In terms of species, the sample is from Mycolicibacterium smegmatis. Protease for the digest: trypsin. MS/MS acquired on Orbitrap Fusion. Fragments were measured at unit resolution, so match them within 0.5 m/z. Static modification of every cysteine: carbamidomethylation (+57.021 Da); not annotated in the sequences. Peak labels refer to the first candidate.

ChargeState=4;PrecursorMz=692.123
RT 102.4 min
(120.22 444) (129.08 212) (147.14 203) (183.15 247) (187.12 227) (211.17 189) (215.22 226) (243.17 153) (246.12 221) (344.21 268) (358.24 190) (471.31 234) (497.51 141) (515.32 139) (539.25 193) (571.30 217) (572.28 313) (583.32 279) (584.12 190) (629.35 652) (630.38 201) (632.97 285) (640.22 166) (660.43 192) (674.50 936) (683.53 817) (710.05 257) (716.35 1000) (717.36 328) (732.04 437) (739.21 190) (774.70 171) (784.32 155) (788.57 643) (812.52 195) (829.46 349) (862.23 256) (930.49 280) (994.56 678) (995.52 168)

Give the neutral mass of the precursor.
Evaluating 4 × (m/z − 1.00728) gives 2764.463 Da.

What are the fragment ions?
ion	m/z
y(1) +K	147.14
y(2) +V	246.12
y(5) +GPD	515.32
y(6) +G	572.28
y(7) +G	629.35
y(8) +S	716.35
y(9) +L	829.46
y(10) +T	930.49
y(23)+++	784.32
b(11)++	583.32
b(12)++ +V	632.97
b(13)++ +T	683.53
b(14)++ +P	732.04
b(15)++ +L	788.57
b(16)++ +F	862.23
y(1)-H2O	129.08
y(3)-NH3	344.21
b(6)-H2O	640.22
b(13)-H2O++	674.50
imm(F)	120.22
y(7) iso1	630.38
y(8) iso1	717.36

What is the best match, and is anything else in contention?
DGKDEIIHSVAVTPLFLTLSGGGPDVK
Reliability: confident, 99%
Runners-up: none in contention

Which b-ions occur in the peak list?
b11, b12, b13, b14, b15 and b16.

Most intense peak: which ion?
m/z 716.35 = y(8); the last 8 residues (SGGGPDVK), charge 1+.